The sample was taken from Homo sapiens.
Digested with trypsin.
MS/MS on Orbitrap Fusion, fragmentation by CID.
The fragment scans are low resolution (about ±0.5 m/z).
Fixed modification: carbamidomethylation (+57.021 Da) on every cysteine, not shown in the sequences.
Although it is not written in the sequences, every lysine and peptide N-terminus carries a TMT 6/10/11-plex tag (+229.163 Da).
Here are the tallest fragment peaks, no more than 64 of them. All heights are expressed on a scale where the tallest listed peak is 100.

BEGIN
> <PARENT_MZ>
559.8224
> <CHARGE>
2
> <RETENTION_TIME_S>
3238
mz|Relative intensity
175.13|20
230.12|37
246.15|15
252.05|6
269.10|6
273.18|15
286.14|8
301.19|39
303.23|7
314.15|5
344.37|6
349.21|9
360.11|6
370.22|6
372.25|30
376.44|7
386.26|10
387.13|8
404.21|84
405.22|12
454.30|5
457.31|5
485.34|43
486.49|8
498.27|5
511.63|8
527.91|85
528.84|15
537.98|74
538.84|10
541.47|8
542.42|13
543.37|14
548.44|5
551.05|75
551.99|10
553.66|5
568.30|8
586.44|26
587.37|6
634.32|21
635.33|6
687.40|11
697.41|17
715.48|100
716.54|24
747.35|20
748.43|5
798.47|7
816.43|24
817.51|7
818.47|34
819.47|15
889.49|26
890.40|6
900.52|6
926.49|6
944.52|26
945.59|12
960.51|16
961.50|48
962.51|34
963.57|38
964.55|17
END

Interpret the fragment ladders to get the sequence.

The precursor at m/z 559.8224, charge 2+, has a neutral mass of 1117.630 Da.

y ions in order from the C-terminus, measured from water plus a proton (19.018):
y1 175.13: +156.11 = R
y2 303.23: +128.10 = Q
y3 404.21: +100.98 = T
y5 634.32: +230.11 = a gap, perhaps D + D, or E + T, or M + V
y6 747.35: +113.03 = L/I
y7 818.47: +71.12 = A
What is left from the last y ion to MH+: 300.17 = A with the terminal +229.16

b ions in order from the N-terminus, measured from a proton (1.007):
b1 301.19: +300.18 = A with the terminal +229.16
b2 372.25: +71.06 = A
b3 485.34: +113.09 = L/I
b4 586.44: +101.10 = T
b5 715.48: +129.04 = E
b6 816.43: +100.95 = T
b7 944.52: +128.09 = Q
MH+ - H2O - last b ion: 156.11 = R

Peptide: AAITETQR | calculated mass: 1117.629 Da. Telling L from I takes more than these masses.

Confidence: near certain
Fragment matches: y1+ at 175.13 | a1+ at 273.18 | y2-NH3+ at 286.14 | b1+ at 301.19 | y2+ at 303.23 | a2+ at 344.37 | b2+ at 372.25 | y3-H2O+ at 386.26 | y3+ at 404.21 | y3+ M+1 at 405.22 | a3+ at 457.31 | b3+ at 485.34 | b3+ M+1 at 486.49 | prec-H2O++ at 551.05 | b4-H2O+ at 568.30 | b4+ at 586.44 | b4+ M+1 at 587.37 | y5+ at 634.32 | y5+ M+1 at 635.33 | a5+ at 687.40 | b5-H2O+ at 697.41 | b5+ at 715.48 | b5+ M+1 at 716.54 | y6+ at 747.35 | y6+ M+1 at 748.43 | b6-H2O+ at 798.47 | b6+ at 816.43 | b6+ M+1 at 817.51 | y7+ at 818.47 | y7+ M+1 at 819.47 | b7-H2O+ at 926.49 | b7+ at 944.52 | b7+ M+1 at 945.59